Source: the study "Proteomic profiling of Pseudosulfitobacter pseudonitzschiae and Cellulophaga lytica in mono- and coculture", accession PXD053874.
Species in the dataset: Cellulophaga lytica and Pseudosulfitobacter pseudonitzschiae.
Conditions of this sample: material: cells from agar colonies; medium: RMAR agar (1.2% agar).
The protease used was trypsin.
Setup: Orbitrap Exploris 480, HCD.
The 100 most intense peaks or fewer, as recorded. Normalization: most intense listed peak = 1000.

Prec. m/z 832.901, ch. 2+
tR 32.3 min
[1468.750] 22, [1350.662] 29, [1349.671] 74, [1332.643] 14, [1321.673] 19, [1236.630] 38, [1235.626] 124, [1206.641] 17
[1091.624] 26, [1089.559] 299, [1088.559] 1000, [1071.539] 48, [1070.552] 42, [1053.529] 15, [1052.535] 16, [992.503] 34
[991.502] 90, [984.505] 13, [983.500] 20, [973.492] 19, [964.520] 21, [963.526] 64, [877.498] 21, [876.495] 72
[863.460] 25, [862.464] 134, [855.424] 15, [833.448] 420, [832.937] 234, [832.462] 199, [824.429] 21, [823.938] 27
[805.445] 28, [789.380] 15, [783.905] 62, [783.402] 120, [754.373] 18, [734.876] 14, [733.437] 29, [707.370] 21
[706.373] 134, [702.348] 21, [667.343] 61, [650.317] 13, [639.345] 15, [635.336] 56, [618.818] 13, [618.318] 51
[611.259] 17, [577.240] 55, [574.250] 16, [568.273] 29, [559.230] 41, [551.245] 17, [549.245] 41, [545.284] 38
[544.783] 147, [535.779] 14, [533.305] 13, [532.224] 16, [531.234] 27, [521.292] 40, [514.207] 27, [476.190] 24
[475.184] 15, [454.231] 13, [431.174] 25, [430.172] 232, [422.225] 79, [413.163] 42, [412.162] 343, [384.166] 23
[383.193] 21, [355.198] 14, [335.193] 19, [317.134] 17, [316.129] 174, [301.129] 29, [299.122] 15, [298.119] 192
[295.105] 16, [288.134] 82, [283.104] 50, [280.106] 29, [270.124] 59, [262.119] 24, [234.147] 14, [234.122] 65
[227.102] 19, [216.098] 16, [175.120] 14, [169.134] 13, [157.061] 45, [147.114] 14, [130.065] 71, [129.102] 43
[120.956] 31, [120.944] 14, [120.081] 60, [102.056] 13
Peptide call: EWNFPEGVANVSTSK (prob. 99%)
Theoretical neutral mass: 1663.7842 Da | Share of listed intensity explained: 65% | Protein match: PKD/Chitinase domain-containing protein (Celly_2489, F0RI25) | Protein positions: 69-83 | Taxon: Cellulophaga lytica | Observed mass: 1663.787 Da | Stretches of unproven order: E1-W2
Marked peaks:
147.114  y1
234.147  y2
335.193  y3
422.225  y4
521.292  y5
635.336  y6
706.373  y7
805.445  y8
862.464  y9
991.502  y10
1088.559  y11
544.783  y11^2+
1235.626  y12
618.318  y12^2+
1349.671  y13
316.129  b2
430.172  b3
577.240  b4
129.102  y1-H2O
973.492  y10-H2O
1070.552  y11-H2O
1071.539  y11-NH3
535.779  y11-H2O^2+
1332.643  y13-NH3
298.119  b2-H2O
412.162  b3-H2O
559.230  b4-H2O
102.056  a1
288.134  a2
549.245  a4
227.102  internal PE
234.122  internal NF-CO
262.119  internal NF
301.129  internal WN
383.193  internal PEGV
454.231  internal PEGVA
568.273  internal PEGVAN
120.081  Imm-F
299.122  b2-H2O isotope
317.134  b2 isotope
413.163  b3-H2O isotope
431.174  b3 isotope
545.284  y11^2+ isotope
618.818  y12^2+ isotope
707.370  y7 isotope
863.460  y9 isotope
992.503  y10 isotope
1089.559  y11 isotope
1236.630  y12 isotope